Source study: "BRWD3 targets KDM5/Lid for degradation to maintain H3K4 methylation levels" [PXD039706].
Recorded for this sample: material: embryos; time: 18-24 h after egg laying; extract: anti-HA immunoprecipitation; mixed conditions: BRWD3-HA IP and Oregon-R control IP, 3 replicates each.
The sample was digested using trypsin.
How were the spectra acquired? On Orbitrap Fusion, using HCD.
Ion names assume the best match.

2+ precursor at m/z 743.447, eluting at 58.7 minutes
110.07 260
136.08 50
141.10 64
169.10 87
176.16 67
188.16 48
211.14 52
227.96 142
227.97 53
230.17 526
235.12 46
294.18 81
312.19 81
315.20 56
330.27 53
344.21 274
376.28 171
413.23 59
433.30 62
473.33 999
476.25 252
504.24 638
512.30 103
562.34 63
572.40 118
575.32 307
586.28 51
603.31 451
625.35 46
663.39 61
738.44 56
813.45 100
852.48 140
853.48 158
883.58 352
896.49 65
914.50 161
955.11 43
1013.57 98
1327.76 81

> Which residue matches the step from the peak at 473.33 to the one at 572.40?
The match is valine (V): gap 99.07, residue mass 99.07.

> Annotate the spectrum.
- y1 +K[+229.1629], 376.28
- y2 +P, 473.33
- y3 +V, 572.40
- y6 +PIT, 883.58
- b1 +[+229.1629]-N, 344.21
- b2 +C[+57.0215], 504.24
- b3 +V, 603.31
- b5 +PI, 813.45
- b6 +T, 914.50
- b7 +V, 1013.57
- b3-NH3, 586.28
- b6-H2O, 896.49
- a2, 476.25
- a3, 575.32
- PI internal, 211.14
- PIT-H2O internal, 294.18
- PIT internal, 312.19
- intact tag, 230.17

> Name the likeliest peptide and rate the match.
{"[+229.1629]-NC[+57.0215]VPITVPK[+229.1629]": "99%"}

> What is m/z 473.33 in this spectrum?
m/z 473.33 is y2: the last 2 residues (PK), charge 1+.

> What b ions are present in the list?
b1, b2, b3, b5, b6 and b7.

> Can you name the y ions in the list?
y1, y2, y3 and y6.

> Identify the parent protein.
Dumpy, isoform Q (dpy, M9PB30), residues 21511 to 21519.